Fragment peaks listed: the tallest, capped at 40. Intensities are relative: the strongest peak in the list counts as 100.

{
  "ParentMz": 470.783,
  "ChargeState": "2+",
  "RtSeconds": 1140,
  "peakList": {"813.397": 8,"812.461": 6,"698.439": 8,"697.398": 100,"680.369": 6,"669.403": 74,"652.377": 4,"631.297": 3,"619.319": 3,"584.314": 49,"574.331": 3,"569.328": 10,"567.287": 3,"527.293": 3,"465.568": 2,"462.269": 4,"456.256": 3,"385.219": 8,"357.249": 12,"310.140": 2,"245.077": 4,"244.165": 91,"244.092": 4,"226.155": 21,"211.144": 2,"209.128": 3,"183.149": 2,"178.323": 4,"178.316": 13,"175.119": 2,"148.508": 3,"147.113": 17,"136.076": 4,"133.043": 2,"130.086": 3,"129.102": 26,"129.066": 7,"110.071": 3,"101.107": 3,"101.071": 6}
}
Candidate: RIDAAGLPK, 50%; alternatively RLDAAGLPK, 50%
I/L variants: identical fragment masses.
Peaks accounted for (best match):
| m/z | ion |
|---|---|
| 101.071 | int(AG-CO) |
| 101.107 | imm K |
| 129.066 | int(AG) |
| 129.102 | y1-H2O |
| 130.086 | y1-NH3 |
| 147.113 | y1 |
| 183.149 | int(LP-CO) |
| 211.144 | int(LP) |
| 226.155 | y2-H2O |
| 244.165 | y2 |
| 357.249 | y3 |
| 385.219 | b3 |
| 456.256 | b4 |
| 462.269 | p-NH3++ |
| 527.293 | b5 |
| 567.287 | b6-NH3 |
| 584.314 | b6 |
| 669.403 | a7 |
| 680.369 | b7-NH3 |
| 697.398 | b7 |

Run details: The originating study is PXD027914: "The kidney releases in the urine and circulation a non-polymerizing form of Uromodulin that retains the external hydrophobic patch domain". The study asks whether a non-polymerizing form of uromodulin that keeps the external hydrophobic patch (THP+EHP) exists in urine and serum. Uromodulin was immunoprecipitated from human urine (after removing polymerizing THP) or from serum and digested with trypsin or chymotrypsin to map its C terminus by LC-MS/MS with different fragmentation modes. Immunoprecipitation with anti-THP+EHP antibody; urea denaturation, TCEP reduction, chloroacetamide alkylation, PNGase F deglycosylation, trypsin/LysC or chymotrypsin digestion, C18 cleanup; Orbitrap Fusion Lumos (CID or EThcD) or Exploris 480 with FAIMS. Conditions of this sample: organism: Homo sapiens; method: Orbitrap Fusion Lumos, trypsin digest, EThcD. Protein cleavage by trypsin. Fragmented using HCD.